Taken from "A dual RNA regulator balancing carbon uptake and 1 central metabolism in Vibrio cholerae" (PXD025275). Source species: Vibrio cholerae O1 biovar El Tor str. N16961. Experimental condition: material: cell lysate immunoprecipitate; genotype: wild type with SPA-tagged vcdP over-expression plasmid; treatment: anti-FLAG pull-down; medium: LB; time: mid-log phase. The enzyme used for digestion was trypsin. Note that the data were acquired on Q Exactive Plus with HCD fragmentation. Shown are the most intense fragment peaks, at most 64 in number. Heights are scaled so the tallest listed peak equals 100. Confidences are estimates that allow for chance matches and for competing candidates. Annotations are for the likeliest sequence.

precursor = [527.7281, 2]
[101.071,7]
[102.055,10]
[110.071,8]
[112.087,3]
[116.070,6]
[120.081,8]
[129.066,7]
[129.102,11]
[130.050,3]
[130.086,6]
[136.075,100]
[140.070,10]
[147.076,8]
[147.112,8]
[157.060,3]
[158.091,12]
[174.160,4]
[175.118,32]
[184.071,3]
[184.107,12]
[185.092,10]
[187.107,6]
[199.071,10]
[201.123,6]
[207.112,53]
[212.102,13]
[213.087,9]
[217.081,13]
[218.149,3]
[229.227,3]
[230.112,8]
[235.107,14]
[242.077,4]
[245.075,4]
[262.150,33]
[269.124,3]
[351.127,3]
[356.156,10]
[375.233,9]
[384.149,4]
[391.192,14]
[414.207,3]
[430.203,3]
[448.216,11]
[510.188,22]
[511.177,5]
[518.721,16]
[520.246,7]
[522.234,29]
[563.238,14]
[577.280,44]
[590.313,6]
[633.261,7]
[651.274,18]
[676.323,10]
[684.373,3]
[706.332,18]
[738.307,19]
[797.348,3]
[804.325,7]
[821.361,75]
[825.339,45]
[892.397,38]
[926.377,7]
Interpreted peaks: 175.12 = y1 +R, 262.15 = y2 +S, 391.19 = y3 +E, 522.23 = y4 +M, 651.27 = y5 +E, 738.31 = y6 +S, 825.34 = y7 +S, 926.38 = y8 +T, 230.11 = b2 +QT, 158.09 = y1-NH3, 633.26 = y5-H2O, 212.10 = b2-H2O, 213.09 = b2-NH3, 101.07 = a1, 518.72 = precursor-H2O^2, 102.06 = imm E, 112.09 = imm R-NH3
Rank 1: QTSSEMESR (confident, 99%)
Error: +1.9 ppm | Matched intensity: 31% | Bonds covered: 8 of 8 | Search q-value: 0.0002 | From protein: Uncharacterized protein (D6U24_18630, A0A0H6UH51) | Location: 45-53 | Observed mass: 1053.442 Da